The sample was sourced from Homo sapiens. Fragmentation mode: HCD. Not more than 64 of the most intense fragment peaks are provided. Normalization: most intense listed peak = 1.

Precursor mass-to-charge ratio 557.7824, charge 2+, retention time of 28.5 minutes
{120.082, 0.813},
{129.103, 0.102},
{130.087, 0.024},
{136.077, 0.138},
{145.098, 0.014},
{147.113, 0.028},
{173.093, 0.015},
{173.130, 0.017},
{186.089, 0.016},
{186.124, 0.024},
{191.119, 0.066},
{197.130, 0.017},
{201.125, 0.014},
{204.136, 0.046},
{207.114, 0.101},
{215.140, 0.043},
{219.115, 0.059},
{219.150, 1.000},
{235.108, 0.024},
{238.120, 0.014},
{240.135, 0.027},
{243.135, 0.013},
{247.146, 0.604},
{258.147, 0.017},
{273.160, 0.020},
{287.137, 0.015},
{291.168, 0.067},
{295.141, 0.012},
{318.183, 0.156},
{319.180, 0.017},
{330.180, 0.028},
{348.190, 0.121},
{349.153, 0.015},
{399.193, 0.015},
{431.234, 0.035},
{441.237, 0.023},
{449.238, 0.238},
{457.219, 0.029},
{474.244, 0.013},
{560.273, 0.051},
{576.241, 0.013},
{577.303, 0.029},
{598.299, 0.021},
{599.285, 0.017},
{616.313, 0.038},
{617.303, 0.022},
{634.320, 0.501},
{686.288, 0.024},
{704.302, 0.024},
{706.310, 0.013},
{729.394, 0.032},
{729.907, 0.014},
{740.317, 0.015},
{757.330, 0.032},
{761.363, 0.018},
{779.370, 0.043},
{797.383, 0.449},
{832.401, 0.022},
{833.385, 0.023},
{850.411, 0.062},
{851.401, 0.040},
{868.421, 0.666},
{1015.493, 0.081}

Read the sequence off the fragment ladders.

Neutral precursor mass: 1113.550 Da, from m/z 557.7824 at charge 2+.

y series (read from the C-terminus; start 19.018, water plus a proton):
y1 147.113: +128.095 = K
y2 204.136: +57.023 = G
y3 291.168: +87.032 = S
y4 348.190: +57.022 = G
y5 449.238: +101.048 = T
y6 577.303: +128.065 = Q
y7 634.320: +57.017 = G
y8 797.383: +163.063 = Y
y9 868.421: +71.038 = A
y10 1015.493: +147.072 = F
Last y ion to MH+: 99.06 = V

b series, read from the N-terminus, beginning at a proton (1.007):
b2 247.146: +246.139 = a gap (could be F + V, in either order)
b3 318.183: +71.037 = A

Assigned peptide VFAYGQTGSGK, theoretical mass 1113.545 Da.

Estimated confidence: 0.99
Peak labels:
219.150	a2+
120.082	Imm-F
868.421	y9+
247.146	b2+
634.320	y7+
797.383	y8+
449.238	y5+
318.183	b3+
136.077	Imm-Y
348.190	y4+
129.103	y1-H2O+
207.114	AY-CO internal
1015.493	y10+
291.168	y3+
191.119	FA-CO internal
850.411	y9-H2O+
219.115	FA internal
560.273	y6-NH3+
204.136	y2+
779.370	y8-H2O+
851.401	y9-NH3+
616.313	y7-H2O+
577.303	y6+
330.180	y4-H2O+
147.113	y1+
235.108	AY internal
130.087	y1-NH3+
186.124	y2-H2O+
273.160	y3-H2O+
186.089	GQ internal
349.153	YGQ internal
399.193	y8++
287.137	GQT internal